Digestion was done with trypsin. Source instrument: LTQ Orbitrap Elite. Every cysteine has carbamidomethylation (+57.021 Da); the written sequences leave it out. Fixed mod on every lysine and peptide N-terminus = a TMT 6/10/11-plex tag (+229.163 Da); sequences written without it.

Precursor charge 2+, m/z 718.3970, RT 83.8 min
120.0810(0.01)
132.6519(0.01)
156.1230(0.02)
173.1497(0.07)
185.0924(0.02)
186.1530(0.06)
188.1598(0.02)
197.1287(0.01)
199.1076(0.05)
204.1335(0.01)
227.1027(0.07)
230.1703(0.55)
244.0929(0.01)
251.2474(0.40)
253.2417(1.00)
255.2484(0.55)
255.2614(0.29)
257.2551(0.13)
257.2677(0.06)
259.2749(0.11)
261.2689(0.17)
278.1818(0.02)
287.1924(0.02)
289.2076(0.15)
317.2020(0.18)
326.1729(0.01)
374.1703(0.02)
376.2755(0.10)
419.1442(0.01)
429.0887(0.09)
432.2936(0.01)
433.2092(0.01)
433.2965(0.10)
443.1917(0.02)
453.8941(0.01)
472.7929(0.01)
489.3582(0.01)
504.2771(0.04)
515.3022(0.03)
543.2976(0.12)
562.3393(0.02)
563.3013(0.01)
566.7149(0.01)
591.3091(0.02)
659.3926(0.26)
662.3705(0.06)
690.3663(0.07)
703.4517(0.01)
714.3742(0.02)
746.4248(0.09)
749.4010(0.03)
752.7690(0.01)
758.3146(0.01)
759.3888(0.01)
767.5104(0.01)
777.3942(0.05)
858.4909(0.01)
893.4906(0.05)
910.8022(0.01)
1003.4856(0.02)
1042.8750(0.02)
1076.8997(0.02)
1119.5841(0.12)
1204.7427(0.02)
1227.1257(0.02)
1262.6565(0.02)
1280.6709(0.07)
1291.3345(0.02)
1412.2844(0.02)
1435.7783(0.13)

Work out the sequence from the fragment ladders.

The 2+ precursor ion, m/z 718.3970, has neutral mass 1434.779 Da.

The y series goes from the C-terminus, and its starting value is water plus a proton (19.018):
y1 376.2755: +357.2577 = K(+229.16)
y2 433.2965: +57.0210 = G
y3 562.3393: +129.0428 = E
y4 659.3926: +97.0533 = P
y5 746.4248: +87.0322 = S
y6 893.4906: +147.0658 = F
y8 1119.5841: +226.0935 = maybe E + P; order not shown
Beyond the last y ion, up to the whole peptide (MH+): 316.20 = S with the terminal +229.16

Stepping through the b ions from the N-terminus, beginning from a proton (1.007):
b1 317.2020: +316.1947 = S with the terminal +229.16
b3 543.2976: +226.0956 = maybe E + P; order not shown
b4 690.3663: +147.0687 = F
b5 777.3942: +87.0279 = S
b7 1003.4856: +226.0914 = maybe E + P; order not shown
Last b ion to MH+ minus water: 414.29 = maybe G + K(+229.16); order not shown

Together the steps give S[226.0956 Da]FSPEGK, with each open stretch written as its mass.

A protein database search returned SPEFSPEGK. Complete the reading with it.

- PE: calculated 226.095, observed 226.0956
Its calculated mass is 1434.776 Da, and the precursor gives 1434.779.

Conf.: 99%
Assigned peaks: 376.2755 (y1), 433.2965 (y2), 562.3393 (y3), 659.3926 (y4), 746.4248 (y5), 893.4906 (y6), 1119.5841 (y8), 317.2020 (b1), 543.2976 (b3), 690.3663 (b4), 777.3942 (b5), 1003.4856 (b7), 759.3888 (b5-H2O), 289.2076 (a1), 515.3022 (a3), 662.3705 (a4), 749.4010 (a5), 1435.7783 (p), 374.1703 (internal PEF), 120.0810 (imm(F)), 230.1703 (whole tag)